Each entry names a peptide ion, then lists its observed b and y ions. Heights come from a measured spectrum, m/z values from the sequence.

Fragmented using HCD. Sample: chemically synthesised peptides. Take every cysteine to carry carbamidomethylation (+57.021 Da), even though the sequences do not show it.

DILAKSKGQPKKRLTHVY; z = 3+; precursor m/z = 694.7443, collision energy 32
182.081 | 37 "y1"
229.118 | 96 "b2"
281.150 | 28 "y2"
342.202 | 70 "b3"
413.239 | 17 "b4"
418.208 | 7 "y3"
571.346 | 18 "y9++"
628.366 | 13 "b6"
663.886 | 22 "y11++"
727.933 | 20 "y12++"
771.449 | 91 "y13++"
833.012 | 9 "b15++"
835.497 | 91 "y14++"
871.015 | 100 "y15++"
901.542 | 63 "b16++"
916.536 | 9 "y7"
927.557 | 76 "y16++"
1141.684 | 16 "y9"

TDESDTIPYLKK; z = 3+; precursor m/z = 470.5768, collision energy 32
147.113 | 7 "y1"
217.082 | 29 "b2"
275.208 | 19 "y2"
324.708 | 32 "y5++"
346.124 | 9 "b3"
388.292 | 15 "y3"
433.157 | 9 "b4"
532.803 | 2 "y9++"
548.183 | 10 "b5"
551.355 | 18 "y4"
648.408 | 100 "y5"
649.231 | 15 "b6"
654.838 | 2 "y11++"
761.492 | 5 "y6"
862.540 | 3 "y7"
977.567 | 3 "y8"
1064.599 | 4 "y9"

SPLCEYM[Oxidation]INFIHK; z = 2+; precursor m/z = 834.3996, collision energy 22
147.113 | 27 "y1"
185.092 | 30 "b2"
284.172 | 90 "y2"
298.176 | 37 "b3"
397.256 | 37 "y3"
458.207 | 43 "b4"
544.324 | 30 "y4"
587.249 | 50 "b5"
658.367 | 53 "y5"
685.815 | 57 "y10++"
742.357 | 100 "y11++"
750.313 | 23 "b6"
761.347 | 83 "b12++"
771.451 | 33 "y6"
790.884 | 60 "y12++"
897.348 | 20 "b7"
918.487 | 37 "y7"
1010.432 | 33 "b8"
1081.550 | 57 "y8"
1124.475 | 13 "b9"
1210.593 | 53 "y9"
1271.543 | 20 "b10"
1370.623 | 53 "y10"
1384.628 | 40 "b11"
1483.707 | 20 "y11"
1521.687 | 17 "b12"

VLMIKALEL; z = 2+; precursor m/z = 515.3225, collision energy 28
132.102 | 17 "y1"
213.160 | 60 "b2"
261.145 | 3 "y2"
344.200 | 9 "b3"
374.229 | 1 "y3"
409.246 | 4 "y7++"
445.266 | 3 "y4"
457.284 | 3 "b4"
465.788 | 2 "y8++"
573.361 | 22 "y5"
656.416 | 5 "b6"
686.445 | 30 "y6"
769.500 | 7 "b7"
817.485 | 100 "y7"
898.543 | 11 "b8"
930.569 | 16 "y8"

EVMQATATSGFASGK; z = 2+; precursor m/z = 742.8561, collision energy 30
147.113 | 7 "y1"
204.134 | 11 "y2"
229.118 | 48 "b2"
291.166 | 17 "y3"
360.159 | 10 "b3"
362.203 | 21 "y4"
488.217 | 7 "b4"
509.272 | 4 "y5"
559.254 | 10 "b5"
566.293 | 19 "y6"
628.801 | 3 "y13++"
653.325 | 32 "y7"
660.302 | 2 "b6"
754.373 | 48 "y8"
825.410 | 51 "y9"
926.458 | 96 "y10"
997.495 | 100 "y11"
1125.553 | 31 "y12"
1256.594 | 17 "y13"

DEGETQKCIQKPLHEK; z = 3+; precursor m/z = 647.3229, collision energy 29
147.113 | 11 "y1"
245.077 | 46 "b2"
276.155 | 11 "y2"
302.098 | 17 "b3"
413.214 | 9 "y3"
431.141 | 6 "b4"
576.813 | 6 "y9++"
623.351 | 57 "y5"
640.861 | 14 "y10++"
704.890 | 9 "y11++"
751.446 | 17 "y6"
755.414 | 46 "y12++"
819.935 | 14 "y13++"
832.907 | 17 "b14++"
848.446 | 100 "y14++"
879.505 | 9 "y7"
897.428 | 11 "b15++"
948.373 | 9 "b8"
992.589 | 6 "y8"
1061.457 | 6 "b9"
1152.619 | 6 "y9"
1189.515 | 6 "b10"